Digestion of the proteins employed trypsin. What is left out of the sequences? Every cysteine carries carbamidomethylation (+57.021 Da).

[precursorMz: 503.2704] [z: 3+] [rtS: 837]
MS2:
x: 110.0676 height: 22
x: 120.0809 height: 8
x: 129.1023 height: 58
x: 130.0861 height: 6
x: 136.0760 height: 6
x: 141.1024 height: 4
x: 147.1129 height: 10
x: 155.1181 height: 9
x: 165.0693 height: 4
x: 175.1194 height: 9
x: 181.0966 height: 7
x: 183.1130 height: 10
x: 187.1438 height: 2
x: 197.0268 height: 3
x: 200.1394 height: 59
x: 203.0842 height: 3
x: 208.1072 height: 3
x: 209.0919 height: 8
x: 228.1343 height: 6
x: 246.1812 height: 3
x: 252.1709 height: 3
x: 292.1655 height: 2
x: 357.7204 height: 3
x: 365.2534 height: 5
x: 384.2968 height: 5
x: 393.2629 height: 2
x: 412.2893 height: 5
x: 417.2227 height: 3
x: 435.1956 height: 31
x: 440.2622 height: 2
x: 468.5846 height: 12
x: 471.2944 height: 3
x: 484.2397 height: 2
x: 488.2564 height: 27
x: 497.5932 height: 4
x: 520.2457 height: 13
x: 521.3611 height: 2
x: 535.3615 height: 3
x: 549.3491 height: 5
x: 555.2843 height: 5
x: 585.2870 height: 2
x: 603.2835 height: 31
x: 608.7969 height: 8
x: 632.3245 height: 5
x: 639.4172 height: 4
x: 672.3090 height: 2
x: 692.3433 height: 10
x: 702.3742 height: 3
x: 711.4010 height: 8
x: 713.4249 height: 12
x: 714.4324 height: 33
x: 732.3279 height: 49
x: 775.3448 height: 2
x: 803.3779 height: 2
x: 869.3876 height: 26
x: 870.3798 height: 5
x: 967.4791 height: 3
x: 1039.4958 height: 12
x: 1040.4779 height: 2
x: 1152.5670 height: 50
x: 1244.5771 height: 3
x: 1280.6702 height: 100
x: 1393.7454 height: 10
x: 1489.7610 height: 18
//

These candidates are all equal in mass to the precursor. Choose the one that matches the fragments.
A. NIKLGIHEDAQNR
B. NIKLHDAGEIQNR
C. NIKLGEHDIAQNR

Answer A: NIKLGIHEDAQNR. For the b and y ions, the match counts are 14 for A, 8 for B and 9 for C.

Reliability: 0.99
Fragment assignments: 1280.6702 = y(11) | 200.1394 = a(2) | 1152.5670 = y(10) | 732.3279 = y(6) | 435.1956 = y(7)(2+) | 603.2835 = y(5) | 488.2564 = y(4) | 869.3876 = y(7) | 520.2457 = y(9)(2+) | 1039.4958 = y(9) | 1393.7454 = y(12) | 175.1194 = y(1) | 228.1343 = b(2) | 632.3245 = y(11)-NH3(2+) | 412.2893 = internal IKLG | 497.5932 = p-NH3(3+) | 639.4172 = b(6) | 417.2227 = y(3)